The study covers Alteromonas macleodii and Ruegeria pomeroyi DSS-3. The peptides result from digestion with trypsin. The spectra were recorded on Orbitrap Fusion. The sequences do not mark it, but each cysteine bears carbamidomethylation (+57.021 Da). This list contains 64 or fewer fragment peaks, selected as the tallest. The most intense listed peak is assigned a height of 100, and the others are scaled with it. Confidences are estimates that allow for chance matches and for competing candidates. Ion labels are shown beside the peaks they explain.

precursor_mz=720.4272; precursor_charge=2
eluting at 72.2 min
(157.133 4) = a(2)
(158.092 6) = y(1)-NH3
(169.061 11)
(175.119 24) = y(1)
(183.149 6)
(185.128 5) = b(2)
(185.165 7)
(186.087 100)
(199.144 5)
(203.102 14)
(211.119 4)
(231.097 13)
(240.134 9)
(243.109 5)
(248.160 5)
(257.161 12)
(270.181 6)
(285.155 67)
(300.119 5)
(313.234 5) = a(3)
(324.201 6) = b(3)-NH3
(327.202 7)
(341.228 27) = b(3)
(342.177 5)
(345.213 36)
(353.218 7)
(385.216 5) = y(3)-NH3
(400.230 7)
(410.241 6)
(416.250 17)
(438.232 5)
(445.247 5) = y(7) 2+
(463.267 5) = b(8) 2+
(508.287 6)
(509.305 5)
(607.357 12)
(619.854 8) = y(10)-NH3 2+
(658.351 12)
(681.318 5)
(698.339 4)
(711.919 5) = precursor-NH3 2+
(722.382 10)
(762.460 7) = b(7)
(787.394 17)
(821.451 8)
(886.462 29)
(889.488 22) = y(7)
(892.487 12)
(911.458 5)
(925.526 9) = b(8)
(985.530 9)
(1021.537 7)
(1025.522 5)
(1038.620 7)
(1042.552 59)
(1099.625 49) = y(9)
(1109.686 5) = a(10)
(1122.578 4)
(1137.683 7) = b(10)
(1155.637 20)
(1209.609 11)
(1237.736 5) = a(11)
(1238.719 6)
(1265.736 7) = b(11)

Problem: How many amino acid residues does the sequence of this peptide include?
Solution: 12 residues in total.

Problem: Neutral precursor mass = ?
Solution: 1438.840 Da, the result of (m/z minus 1.00728) times 2.

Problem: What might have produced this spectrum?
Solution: LARPLPNYLVQR
Confidence in the match: 99%
Probably mixed in: ANVIGVVENQAPTK, 2+, precursor 720.40. Ions: b(2) 186.087, y(2) 248.160, b(3) 285.155, y(3) 345.213, y(4) 416.250, y(6) 658.351, y(7) 787.394, y(8) 886.462, y(9) 985.530, y(10) 1042.552, y(11) 1155.637